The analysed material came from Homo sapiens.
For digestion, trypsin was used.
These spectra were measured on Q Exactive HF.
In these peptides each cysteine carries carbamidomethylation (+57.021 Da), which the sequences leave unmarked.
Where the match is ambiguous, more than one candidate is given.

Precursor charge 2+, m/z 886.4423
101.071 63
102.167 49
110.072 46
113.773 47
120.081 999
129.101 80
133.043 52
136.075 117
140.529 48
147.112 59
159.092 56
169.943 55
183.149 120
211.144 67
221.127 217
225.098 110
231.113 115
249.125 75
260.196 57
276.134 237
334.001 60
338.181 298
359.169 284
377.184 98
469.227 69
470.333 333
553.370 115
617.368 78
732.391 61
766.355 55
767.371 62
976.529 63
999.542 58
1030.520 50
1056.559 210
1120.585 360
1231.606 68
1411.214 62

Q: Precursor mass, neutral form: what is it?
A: 1770.870 Da [(m/z − 1.00728) × 2].

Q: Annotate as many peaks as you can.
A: 101.071 (a2) | 120.081 (F immonium) | 129.101 (y1-H2O) | 147.112 (y1) | 183.149 (PL-CO internal) | 211.144 (PL internal) | 221.127 (FT-CO internal) | 231.113 (FT-H2O internal) | 249.125 (FT internal) | 260.196 (y2) | 276.134 (b3) | 359.169 (b4-H2O) | 377.184 (b4) | 470.333 (y4) | 553.370 (y5-CH4SO) | 617.368 (y5) | 732.391 (y6) | 976.529 (y8) | 1120.585 (y10) | 1231.606 (y11-NH3)

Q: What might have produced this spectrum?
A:
- GAFTFQGSMIDM[+15.9949]PLLK [very high, 99%]

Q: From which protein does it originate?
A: Citramalyl-CoA lyase, mitochondrial (CLYBL, Q8N0X4), residues 310 to 325.

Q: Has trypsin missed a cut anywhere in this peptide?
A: The peptide contains none.

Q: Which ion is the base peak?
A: Assignment for m/z 120.081: F immonium, i.e. the immonium ion of phenylalanine.